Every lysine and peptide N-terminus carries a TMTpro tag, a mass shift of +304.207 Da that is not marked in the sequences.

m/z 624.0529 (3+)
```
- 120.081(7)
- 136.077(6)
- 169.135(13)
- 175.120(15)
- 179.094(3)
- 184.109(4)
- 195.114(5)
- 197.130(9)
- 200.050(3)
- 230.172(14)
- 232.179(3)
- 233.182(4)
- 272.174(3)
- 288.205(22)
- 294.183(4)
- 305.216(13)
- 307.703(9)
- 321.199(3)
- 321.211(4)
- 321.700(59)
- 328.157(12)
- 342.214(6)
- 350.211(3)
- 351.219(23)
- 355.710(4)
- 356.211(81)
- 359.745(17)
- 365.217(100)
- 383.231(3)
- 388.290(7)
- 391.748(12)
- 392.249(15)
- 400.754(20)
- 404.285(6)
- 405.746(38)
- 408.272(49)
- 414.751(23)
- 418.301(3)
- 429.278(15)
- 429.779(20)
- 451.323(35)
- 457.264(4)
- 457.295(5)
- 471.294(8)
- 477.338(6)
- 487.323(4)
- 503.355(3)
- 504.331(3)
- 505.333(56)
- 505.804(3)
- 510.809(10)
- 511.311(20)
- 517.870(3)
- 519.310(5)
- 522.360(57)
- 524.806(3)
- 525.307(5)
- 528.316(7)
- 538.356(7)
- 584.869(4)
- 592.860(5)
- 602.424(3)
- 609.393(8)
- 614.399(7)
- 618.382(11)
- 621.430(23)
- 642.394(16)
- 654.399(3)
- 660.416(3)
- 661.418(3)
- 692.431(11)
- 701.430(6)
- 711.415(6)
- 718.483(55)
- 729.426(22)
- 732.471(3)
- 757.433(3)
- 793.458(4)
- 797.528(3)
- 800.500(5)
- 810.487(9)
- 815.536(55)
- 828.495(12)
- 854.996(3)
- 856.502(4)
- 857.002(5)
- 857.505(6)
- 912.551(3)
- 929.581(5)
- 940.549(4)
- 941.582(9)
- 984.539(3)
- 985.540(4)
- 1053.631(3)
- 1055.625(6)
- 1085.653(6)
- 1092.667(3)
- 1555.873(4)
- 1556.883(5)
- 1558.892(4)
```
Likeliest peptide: SLHSVINPPVAK - 90%
Modified residues: only the fixed ones
Error: +1.9 ppm
Explained intensity: 68%
Cleavages seen: 11 of 11
Order not fixed by the main ion series: none
Fragment assignments: {"b4^2": 365.217, "b4-H2O^2": 356.211, "b3^2": 321.700, "y2": 522.360, "b2": 505.333, "y4": 718.483, "y5": 815.536, "y5^2": 408.272, "b5-H2O^2": 405.746, "y1": 451.323, "b5^2": 414.751, "y3": 621.430, "b4": 729.426, "y4^2": 359.745, "b3": 642.394, "b1": 392.249, "int PV-CO": 169.135, "cleaved tag": 305.216, "b5": 828.495, "parent-NH3^3": 618.382, "int PV": 197.130, "b5-H2O": 810.487, "b6": 941.582, "b6^2": 471.294, "a3": 614.399, "b7^2": 528.316, "b7": 1055.625, "a4": 701.430, "b4-H2O": 711.415, "a2": 477.338, "a5": 800.500, "int PP": 195.114, "y6": 929.581, "b7-H2O^2": 519.310, "int PPV": 294.183, "b2-H2O": 487.323, "y6-NH3": 912.551}

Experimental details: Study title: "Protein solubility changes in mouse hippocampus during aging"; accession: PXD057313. The sample under study is from Mus musculus. Recorded for this sample: run type: fraction series; material: hippocampus; fraction: 15. The protein sample was treated with trypsin for digestion. The fragmentation method was HCD, and the measurements were made on Orbitrap Exploris 480.